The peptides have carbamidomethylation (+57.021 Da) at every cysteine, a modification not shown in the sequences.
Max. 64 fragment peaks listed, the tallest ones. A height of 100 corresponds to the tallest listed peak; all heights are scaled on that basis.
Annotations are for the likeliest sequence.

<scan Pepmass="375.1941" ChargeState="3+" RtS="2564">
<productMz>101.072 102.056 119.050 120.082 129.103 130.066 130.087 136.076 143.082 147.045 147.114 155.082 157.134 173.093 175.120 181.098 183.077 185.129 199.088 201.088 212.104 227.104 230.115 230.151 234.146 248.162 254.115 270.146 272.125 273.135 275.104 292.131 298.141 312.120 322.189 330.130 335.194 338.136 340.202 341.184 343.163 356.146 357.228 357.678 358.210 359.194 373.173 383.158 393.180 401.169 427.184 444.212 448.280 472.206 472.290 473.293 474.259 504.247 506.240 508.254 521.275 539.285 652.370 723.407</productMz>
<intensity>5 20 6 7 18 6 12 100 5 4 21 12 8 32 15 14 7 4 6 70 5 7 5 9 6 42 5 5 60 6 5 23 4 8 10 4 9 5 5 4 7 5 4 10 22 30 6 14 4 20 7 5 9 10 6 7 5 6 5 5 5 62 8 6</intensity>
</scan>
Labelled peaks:
* 101.07 = Imm-Q
* 102.06 = Imm-E
* 129.10 = y1-H2O
* 130.09 = y1-NH3
* 136.08 = Imm-Y
* 147.11 = y1
* 157.13 = int(AL-CO)
* 173.09 = a2
* 183.08 = b2-H2O
* 185.13 = int(AL)
* 201.09 = b2
* 212.10 = int(QT-H2O)
* 230.12 = int(QT)
* 230.15 = y2-H2O
* 248.16 = y2
* 254.12 = b3-H2O
* 270.15 = y4²⁺
* 272.13 = b3
* 292.13 = int(YQ)
* 312.12 = int(EAE-H2O)
* 330.13 = int(EAE)
* 358.21 = y3-H2O
* 359.19 = y3-NH3
* 373.17 = a4
* 383.16 = b4-H2O
* 393.18 = int(YQT)
* 401.17 = b4
* 444.21 = a5
* 472.21 = b5
* 521.28 = y4-H2O
* 539.29 = y4
* 652.37 = y5
* 723.41 = y6
Proposed peptides: {"AEAEALYQTK": 0.99}
Chemical formula: C49H78N12O18
Calculated monoisotopic mass: 1122.5557 Da
Error: +4.2 ppm
Cleavages seen: 7 of 9
Order taken from the database: A1-E2, Y7-Q8

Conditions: The biological material was derived from Homo sapiens. The peptides come from proteins digested with trypsin. The spectra were recorded with HCD fragmentation.